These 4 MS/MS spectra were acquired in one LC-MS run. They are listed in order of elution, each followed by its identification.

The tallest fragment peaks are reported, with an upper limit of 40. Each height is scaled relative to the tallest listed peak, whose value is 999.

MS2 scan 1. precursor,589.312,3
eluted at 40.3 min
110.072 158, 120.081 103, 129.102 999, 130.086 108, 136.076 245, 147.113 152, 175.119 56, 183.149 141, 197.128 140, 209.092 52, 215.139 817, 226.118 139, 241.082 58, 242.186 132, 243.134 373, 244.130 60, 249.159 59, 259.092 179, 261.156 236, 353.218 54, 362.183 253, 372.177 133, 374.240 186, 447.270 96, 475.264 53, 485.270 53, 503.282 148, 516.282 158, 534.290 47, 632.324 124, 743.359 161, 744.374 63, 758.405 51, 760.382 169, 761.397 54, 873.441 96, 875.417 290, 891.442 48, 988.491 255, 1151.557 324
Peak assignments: 147.11 -> y1+, 261.16 -> y2+, 374.24 -> y3+, 503.28 -> y4+, 632.32 -> y5+, 760.38 -> y6+, 875.42 -> y7+, 988.49 -> y8+, 1151.56 -> y9+, 129.10 -> y1-H2O+, 130.09 -> y1-NH3+, 244.13 -> y2-NH3+, 485.27 -> y4-H2O+, 743.36 -> y6-NH3+, 372.18 -> internal EEL, 534.29 -> internal EKYI, 136.08 -> imm(Y)
Best match: KTKEKYIDQEELNK
Confidence: fairly high, 90%
Chemical formula: C77H128N20O27
Protein's organism: Homo sapiens

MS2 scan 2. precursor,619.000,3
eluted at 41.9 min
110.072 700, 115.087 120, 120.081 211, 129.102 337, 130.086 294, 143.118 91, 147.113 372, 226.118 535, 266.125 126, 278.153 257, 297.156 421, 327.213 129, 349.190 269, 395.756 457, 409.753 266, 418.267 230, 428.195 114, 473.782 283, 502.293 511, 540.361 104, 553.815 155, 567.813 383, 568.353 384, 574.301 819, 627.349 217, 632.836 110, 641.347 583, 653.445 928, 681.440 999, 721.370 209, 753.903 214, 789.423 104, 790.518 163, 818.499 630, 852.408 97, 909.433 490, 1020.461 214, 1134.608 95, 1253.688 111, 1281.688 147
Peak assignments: 147.11 -> y1+, 278.15 -> y2+, 349.19 -> y3+, 574.30 -> y5+, 721.37 -> y6+, 852.41 -> y7+, 909.43 -> y8+, 568.35 -> b5+, 681.44 -> b6+, 818.50 -> b7+, 409.75 -> b7++, 473.78 -> b8++, 502.29 -> b9++, 1134.61 -> b10+, 567.81 -> b10++, 1281.69 -> b11+, 641.35 -> b11++, 753.90 -> b13++, 789.42 -> b14++, 129.10 -> y1-H2O+, 130.09 -> y1-NH3+, 1020.46 -> y9-NH3+, 632.84 -> b11-NH3++, 1253.69 -> a11+, 226.12 -> internal PQ, 266.13 -> internal HQ, 297.16 -> internal PQA, 110.07 -> imm(H), 120.08 -> imm(F)
Best match: [Acetyl]-VGKLQLHQGMFPQAMK
Confidence: fairly high, 90%
Chemical formula: C83H135N23O21S2
Protein's organism: Homo sapiens

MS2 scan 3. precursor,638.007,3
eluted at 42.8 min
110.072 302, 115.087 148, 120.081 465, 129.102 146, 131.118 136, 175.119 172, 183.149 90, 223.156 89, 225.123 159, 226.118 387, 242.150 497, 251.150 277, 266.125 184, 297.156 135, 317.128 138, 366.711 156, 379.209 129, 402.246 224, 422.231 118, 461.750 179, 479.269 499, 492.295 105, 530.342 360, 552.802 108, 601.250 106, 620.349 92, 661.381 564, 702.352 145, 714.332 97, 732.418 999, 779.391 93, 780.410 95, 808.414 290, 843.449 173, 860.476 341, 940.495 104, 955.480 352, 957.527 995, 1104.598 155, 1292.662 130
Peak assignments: 175.12 -> y1+, 402.25 -> y3+, 530.34 -> y4+, 661.38 -> y5+, 732.42 -> y6+, 366.71 -> y6++, 860.48 -> y7+, 957.53 -> y8+, 479.27 -> y8++, 1104.60 -> y9+, 552.80 -> y9++, 1292.66 -> y11+, 779.39 -> y13++, 242.15 -> b2+, 492.30 -> b4+, 620.35 -> b5+, 808.41 -> b7+, 955.48 -> b8+, 843.45 -> y7-NH3+, 422.23 -> y7-NH3++, 940.50 -> y8-NH3+, 702.35 -> y12-NH3++, 225.12 -> b2-NH3+, 223.16 -> internal LH-CO, 226.12 -> internal PQ, 251.15 -> internal LH, 266.13 -> internal HQ, 297.16 -> internal PQA, 317.13 -> internal QGM, 379.21 -> internal QLH, 110.07 -> imm(H), 120.08 -> imm(F)
Best match: LQLHQGMFPQAMKNLR
Confidence: high, 99%
Chemical formula: C84H138N26O21S2
Protein's organism: Homo sapiens

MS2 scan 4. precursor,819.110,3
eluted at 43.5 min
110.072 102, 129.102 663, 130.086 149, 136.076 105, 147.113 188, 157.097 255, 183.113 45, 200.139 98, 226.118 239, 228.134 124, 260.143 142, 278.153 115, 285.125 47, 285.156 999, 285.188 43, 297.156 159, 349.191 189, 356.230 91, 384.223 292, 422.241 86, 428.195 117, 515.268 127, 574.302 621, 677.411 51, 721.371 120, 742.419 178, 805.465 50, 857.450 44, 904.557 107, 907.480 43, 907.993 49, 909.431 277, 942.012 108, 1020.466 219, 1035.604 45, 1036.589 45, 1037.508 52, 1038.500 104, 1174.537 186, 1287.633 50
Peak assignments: 147.11 -> y1+, 278.15 -> y2+, 349.19 -> y3+, 574.30 -> y5+, 721.37 -> y6+, 909.43 -> y8+, 1174.54 -> y10+, 1287.63 -> y11+, 857.45 -> y15++, 157.10 -> b2+, 285.16 -> b3+, 384.22 -> b4+, 515.27 -> b5+, 130.09 -> y1-NH3+, 260.14 -> y2-H2O+, 1020.47 -> y9-NH3+, 129.10 -> a2+, 356.23 -> a4+, 200.14 -> internal VQ-CO, 226.12 -> internal PQ, 228.13 -> internal VQ, 297.16 -> internal PQA, 428.20 -> internal PQAM, 110.07 -> imm(H)
Best match: GVQVMKVGKLQLHQGMFPQAMK
Confidence: high, 99%
Chemical formula: C109H183N31O27S3
Protein's organism: Homo sapiens

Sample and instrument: Sample organism: Homo sapiens. Digested with trypsin. Fragmentation was carried out by HCD.